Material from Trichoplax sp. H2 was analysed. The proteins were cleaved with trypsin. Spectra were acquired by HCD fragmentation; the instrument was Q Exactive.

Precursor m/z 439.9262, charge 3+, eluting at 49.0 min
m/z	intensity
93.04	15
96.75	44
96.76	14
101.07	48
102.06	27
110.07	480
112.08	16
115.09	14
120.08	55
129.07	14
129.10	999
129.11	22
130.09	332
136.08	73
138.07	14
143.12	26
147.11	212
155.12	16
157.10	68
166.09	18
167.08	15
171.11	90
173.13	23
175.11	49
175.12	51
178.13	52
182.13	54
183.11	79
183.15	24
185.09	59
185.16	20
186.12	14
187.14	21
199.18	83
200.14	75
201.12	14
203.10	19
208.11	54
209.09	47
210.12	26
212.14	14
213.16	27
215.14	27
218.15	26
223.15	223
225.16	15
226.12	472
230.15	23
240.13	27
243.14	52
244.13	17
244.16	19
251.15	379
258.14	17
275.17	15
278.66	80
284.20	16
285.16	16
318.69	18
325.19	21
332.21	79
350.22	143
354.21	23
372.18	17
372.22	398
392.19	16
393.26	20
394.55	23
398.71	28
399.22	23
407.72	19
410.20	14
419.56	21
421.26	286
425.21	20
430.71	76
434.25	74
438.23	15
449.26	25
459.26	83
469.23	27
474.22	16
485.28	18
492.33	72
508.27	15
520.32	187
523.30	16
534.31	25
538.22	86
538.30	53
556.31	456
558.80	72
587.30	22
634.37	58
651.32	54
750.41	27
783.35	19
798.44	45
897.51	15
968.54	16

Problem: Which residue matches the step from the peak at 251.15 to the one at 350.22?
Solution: They sit 99.07 apart, and that matches valine (V) (residue mass 99.07).

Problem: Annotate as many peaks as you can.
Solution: 147.11 [y1] | 218.15 [y2] | 275.17 [y3] | 372.22 [y4] | 459.26 [y5] | 556.31 [y6] | 278.66 [y6++] | 798.44 [y8] | 897.51 [y9] | 449.26 [y9++] | 968.54 [y10] | 534.31 [y11++] | 251.15 [b2] | 350.22 [b3] | 421.26 [b4] | 520.32 [b5] | 634.37 [b6] | 129.10 [y1-H2O] | 130.09 [y1-NH3] | 200.14 [y2-H2O] | 201.12 [y2-NH3] | 258.14 [y3-NH3] | 354.21 [y4-H2O] | 538.30 [y6-H2O] | 332.21 [b3-H2O] | 223.15 [a2] | 393.26 [a4] | 492.33 [a5] | 434.25 [parent-NH3+++] | 101.07 [int GA-CO] | 129.07 [int GA] | 143.12 [int VA-CO] | 157.10 [int PS-CO] | 167.08 [int PS-H2O] | 171.11 [int VA] | 185.09 [int PS] | 185.16 [int LV-CO] | 213.16 [int LV] | 226.12 [int PGA] | 243.14 [int NK] | 284.20 [int LVA] | 285.16 [int AVN] | 410.20 [int PSPGA] | 110.07 [immonium H]

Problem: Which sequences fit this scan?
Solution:
#1 HLVAVNKPSPGAK 99%